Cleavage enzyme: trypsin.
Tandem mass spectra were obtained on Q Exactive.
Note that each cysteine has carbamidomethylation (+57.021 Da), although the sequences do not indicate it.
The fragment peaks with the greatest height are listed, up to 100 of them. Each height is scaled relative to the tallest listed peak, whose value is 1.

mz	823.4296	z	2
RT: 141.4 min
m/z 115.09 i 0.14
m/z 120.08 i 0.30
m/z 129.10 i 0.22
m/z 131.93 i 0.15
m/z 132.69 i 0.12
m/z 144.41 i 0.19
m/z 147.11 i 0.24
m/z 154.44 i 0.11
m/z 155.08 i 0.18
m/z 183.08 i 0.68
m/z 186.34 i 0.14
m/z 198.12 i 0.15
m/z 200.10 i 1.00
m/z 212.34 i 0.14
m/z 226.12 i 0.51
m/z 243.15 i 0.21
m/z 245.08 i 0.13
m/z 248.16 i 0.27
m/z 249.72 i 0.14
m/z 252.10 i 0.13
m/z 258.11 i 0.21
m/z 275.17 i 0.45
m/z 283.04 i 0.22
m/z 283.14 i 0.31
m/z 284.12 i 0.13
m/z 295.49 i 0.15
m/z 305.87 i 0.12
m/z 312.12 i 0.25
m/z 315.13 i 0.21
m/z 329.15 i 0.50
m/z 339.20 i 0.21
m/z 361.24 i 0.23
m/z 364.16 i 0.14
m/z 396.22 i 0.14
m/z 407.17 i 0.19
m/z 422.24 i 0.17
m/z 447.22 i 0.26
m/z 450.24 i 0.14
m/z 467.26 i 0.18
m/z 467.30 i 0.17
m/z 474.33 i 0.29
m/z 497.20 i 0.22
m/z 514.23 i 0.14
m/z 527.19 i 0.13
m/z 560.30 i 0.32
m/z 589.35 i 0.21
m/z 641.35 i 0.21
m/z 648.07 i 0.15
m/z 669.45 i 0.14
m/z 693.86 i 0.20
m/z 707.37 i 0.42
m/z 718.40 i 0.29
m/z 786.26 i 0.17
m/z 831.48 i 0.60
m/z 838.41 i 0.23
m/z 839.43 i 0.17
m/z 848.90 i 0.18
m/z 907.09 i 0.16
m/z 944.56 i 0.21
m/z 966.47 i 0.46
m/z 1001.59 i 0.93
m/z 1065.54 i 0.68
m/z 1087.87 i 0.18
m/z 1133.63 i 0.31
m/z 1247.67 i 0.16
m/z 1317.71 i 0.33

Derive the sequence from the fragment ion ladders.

The 2+ precursor at m/z 823.4296 corresponds to a neutral mass of 1644.845 Da.

For the y series, read from the C-terminus and start from water plus a proton (19.018):
y1 147.11: +128.09 = K
y2 248.16: +101.05 = T
y3 361.24: +113.08 = L/I
y4 474.33: +113.09 = L/I
y5 589.35: +115.02 = D
y6 718.40: +129.05 = E
y7 831.48: +113.08 = L/I
y8 944.56: +113.08 = L/I
y9 1001.59: +57.03 = G
y? 1317.71: +316.12 = a gap consistent with C(+57.02) + R
End of the y ladder to MH+: 328.14 = a stretch that the mass alone does not identify

b series from the N-terminal end, starting value H+ (1.007):
b2 200.10: +199.09 = a gap consistent with A + Q
b3 329.15: +129.05 = E
b5 514.23: +185.08 = a gap consistent with A + N, or G + Q

The complement of y 1001.59 lies 131.04 from b 514.23: M

Combined: <199.09>E<185.08>MGLLEDLLTK. These steps give only the mass of each gap. Leu and Ile weigh the same, so both are written L.

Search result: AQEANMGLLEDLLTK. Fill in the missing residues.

199.09: AQ, 199.096 by calculation
185.08: AN, 185.080 by calculation
Total: 1644.839 Da calculated, 1644.845 Da from the precursor.

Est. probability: 0.99
Ion assignments: y1 147.11 | y2 248.16 | y3 361.24 | y4 474.33 | y5 589.35 | y6 718.40 | y7 831.48 | y8 944.56 | y9 1001.59 | y12 1317.71 | b2 200.10 | b3 329.15 | b5 514.23 | y1-H2O 129.10 | b2-NH3 183.08 | b3-NH3 312.12 | b5-NH3 497.20 | EAN internal 315.13